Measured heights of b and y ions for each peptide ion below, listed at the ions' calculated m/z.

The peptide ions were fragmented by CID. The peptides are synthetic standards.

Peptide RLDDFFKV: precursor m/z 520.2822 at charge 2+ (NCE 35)
246.181	10	y2
385.219	8	b3
393.250	2	y3
461.743	3	b7++
500.246	33	b4
540.318	18	y4
647.315	20	b5
655.345	5	y5
794.383	100	b6
922.478	9	b7

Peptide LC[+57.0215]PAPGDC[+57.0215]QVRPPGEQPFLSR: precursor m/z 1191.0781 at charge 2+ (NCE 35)
619.356	4	y5
711.313	1	b7
747.415	12	y6
755.910	1	y13++
835.925	100	y14++
876.457	3	y7
893.439	2	y15++
933.479	2	y8
970.476	10	y17++
1030.532	4	y9
1054.521	16	y19++
1098.471	2	b10
1127.584	50	y10
1134.536	2	y20++
1254.572	17	b11
1283.686	1	y11
1634.741	22	b15
1670.843	2	y14
1762.800	5	b16

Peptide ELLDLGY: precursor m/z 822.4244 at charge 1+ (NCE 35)
239.103	3	y2
243.134	4	b2
352.187	5	y3
356.218	9	b3
467.214	12	y4
471.245	62	b4
580.298	21	y5
584.329	100	b5
641.350	91	b6
693.382	2	y6

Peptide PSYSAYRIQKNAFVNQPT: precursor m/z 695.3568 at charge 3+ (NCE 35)
217.118	6	y2
506.225	1	b5
533.769	2	b9++
597.817	2	b10++
630.341	1	y11++
654.838	1	b11++
669.288	6	b6
763.891	4	b13++
789.923	4	y13++
813.425	10	b14++
825.389	4	b7
868.958	4	y15++
870.447	10	b15++
890.437	1	y8
934.476	100	b16++
938.473	2	b8
950.489	13	y16++
983.003	2	b17++
994.005	6	y17++
1066.532	4	b9

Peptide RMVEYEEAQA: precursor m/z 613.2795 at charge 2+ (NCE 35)
218.114	6	y2
289.151	4	y3
387.217	8	b3
404.687	2	b6++
418.193	5	y4
469.208	23	b7++
504.726	100	b8++
516.260	12	b4
547.236	25	y5
568.756	84	b9++
679.323	14	b5
710.299	5	y6
808.366	23	b6
839.342	4	y7
937.408	43	b7
938.410	20	y8
1008.445	27	b8

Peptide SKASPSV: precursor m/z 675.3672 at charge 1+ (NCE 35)
205.118	4	y2
216.134	3	b2
287.171	4	b3
302.171	54	y3
374.203	100	b4
389.203	36	y4
460.240	7	y5
471.256	13	b5
558.288	13	b6
588.335	2	y6

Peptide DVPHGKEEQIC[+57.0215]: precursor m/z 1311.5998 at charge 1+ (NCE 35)
420.191	2	y3
449.214	1	b4
506.236	1	b5
634.331	4	b6
678.276	6	y5
763.373	2	b7
806.371	17	y6
863.393	26	y7
892.416	12	b8
1000.452	17	y8
1020.474	23	b9
1097.504	100	y9
1133.559	93	b10
1196.573	38	y10

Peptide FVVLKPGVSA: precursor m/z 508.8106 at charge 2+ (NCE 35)
177.087	3	y2
247.144	37	b2
276.155	2	y3
342.726	2	b6++
346.213	17	b3
371.237	1	b7++
385.742	11	y8++
420.771	3	b8++
430.230	15	y5
435.276	8	y9++
459.297	13	b4
464.287	9	b9++
558.325	20	y6
587.392	15	b5
671.409	38	y7
684.444	3	b6
770.477	100	y8
840.534	8	b8
869.545	5	y9

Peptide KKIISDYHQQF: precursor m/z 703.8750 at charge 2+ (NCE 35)
257.197	7	b2
294.145	1	y2
370.281	6	b3
422.203	4	y3
483.365	14	b4
519.238	2	y8++
557.306	22	b9++
559.262	5	y4
570.397	6	b5
575.780	4	y9++
621.336	100	b10++
639.828	23	y10++
685.424	64	b6
722.326	26	y5
837.353	10	y6
848.488	11	b7
924.385	27	y7
985.547	23	b8
1037.469	21	y8
1113.605	22	b9
1150.553	20	y9
1278.648	4	y10